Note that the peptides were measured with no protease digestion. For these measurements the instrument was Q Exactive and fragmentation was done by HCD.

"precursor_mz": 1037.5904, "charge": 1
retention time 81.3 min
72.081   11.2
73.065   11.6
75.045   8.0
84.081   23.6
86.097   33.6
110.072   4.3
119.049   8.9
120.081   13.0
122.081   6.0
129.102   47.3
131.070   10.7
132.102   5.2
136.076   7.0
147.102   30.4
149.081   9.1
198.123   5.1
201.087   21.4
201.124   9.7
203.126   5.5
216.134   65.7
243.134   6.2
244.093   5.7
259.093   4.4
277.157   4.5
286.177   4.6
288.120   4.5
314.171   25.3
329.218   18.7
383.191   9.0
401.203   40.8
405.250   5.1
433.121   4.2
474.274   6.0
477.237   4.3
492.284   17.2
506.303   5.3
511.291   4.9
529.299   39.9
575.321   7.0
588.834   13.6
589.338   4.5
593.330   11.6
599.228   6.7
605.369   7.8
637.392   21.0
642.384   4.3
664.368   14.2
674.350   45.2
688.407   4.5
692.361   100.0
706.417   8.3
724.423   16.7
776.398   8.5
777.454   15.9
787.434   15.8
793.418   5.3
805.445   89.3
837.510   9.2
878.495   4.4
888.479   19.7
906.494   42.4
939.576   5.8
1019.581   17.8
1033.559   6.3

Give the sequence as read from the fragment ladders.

From precursor m/z 1037.5904 and charge 1+, the neutral mass comes to 1036.583 Da.

From a start of water plus a proton (19.018), the y ions read from the C-terminal end:
y1 132.102: +113.084 = L/I
y ion 637.392: +505.290 = unidentified residues
y ion 724.423: +87.031 = S
y ion 837.510: +113.087 = L/I
MH+ minus the last y ion: 200.08 = a gap (could be A + E, or C + P, in either order)

b ladder (N-terminus first), start = proton (1.007):
b2 201.087: +200.080 = a gap (could be A + E, or C + P, in either order)
b3 314.171: +113.084 = L/I
b4 401.203: +87.032 = S
b5 529.299: +128.096 = K
b6 692.361: +163.062 = Y
b7 805.445: +113.084 = L/I
b8 906.494: +101.049 = T
Last b -> MH+ - H2O (whole peptide): 113.09 = L/I

These singly charged ions give only part of the sequence: (200.080 Da)LSKYLTL. Leu and Ile weigh the same, so both are written L.

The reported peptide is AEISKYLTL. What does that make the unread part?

AE weighs 200.080, for the gap of 200.080.
Its calculated mass is 1036.580 Da, and the precursor gives 1036.583.

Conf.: almost certain
Marked peaks:
imm(K-NH3) 84.081
imm(L/I) 86.097
y(1) 132.102
imm(Y) 136.076
internal SK-H2O 198.123
b(2) 201.087
internal IS 201.124
internal SK 216.134
internal EI 243.134
a(3) 286.177
b(3) 314.171
internal ISK 329.218
b(4)-H2O 383.191
b(4) 401.203
internal KYL 405.250
internal ISKY 492.284
b(5)-H2O 511.291
b(5) 529.299
y(5) 637.392
a(6) 664.368
b(6)-H2O 674.350
b(6) 692.361
y(6)-H2O 706.417
y(6) 724.423
a(7) 777.454
b(7)-H2O 787.434
b(7) 805.445
y(7) 837.510
a(8) 878.495
b(8)-H2O 888.479
b(8) 906.494
precursor-H2O 1019.581